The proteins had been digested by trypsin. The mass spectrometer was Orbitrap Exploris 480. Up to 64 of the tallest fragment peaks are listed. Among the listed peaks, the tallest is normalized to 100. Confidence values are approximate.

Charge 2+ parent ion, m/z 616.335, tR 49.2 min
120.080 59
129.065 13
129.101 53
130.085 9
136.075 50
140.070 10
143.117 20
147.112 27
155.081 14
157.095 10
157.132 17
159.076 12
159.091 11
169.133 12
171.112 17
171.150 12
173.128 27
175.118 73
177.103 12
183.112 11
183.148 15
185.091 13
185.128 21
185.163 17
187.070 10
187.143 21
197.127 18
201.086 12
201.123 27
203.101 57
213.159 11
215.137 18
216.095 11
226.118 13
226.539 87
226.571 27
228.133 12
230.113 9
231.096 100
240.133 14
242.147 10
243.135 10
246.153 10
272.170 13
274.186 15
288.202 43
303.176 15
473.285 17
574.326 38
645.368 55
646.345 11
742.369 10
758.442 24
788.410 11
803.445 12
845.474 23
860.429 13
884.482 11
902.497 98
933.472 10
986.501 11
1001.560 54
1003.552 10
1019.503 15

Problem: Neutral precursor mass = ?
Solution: From (m/z − 1.00728) × 2 we get 1230.655 Da.

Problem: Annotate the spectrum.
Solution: {"y1 +R": 175.118, "y3 +AG": 303.176, "y5 +GL": 473.285, "y6 +T": 574.326, "y7 +A": 645.368, "y8 +L": 758.442, "y9 +S": 845.474, "y10 +G": 902.497, "y11 +V": 1001.560, "b2 +TE": 231.096, "y10-H2O": 884.482, "a2": 203.101, "internal ATG": 230.113, "internal GLA": 242.147}

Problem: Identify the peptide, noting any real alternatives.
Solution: TEVGSLATGLAGR, probability 99%

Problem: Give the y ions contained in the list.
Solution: y1, y3, y5, y6, y7, y8, y9, y10 and y11.

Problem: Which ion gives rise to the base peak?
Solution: The peak at m/z 231.096 is assigned to b2, which represents the first 2 residues (TE), charge 1+.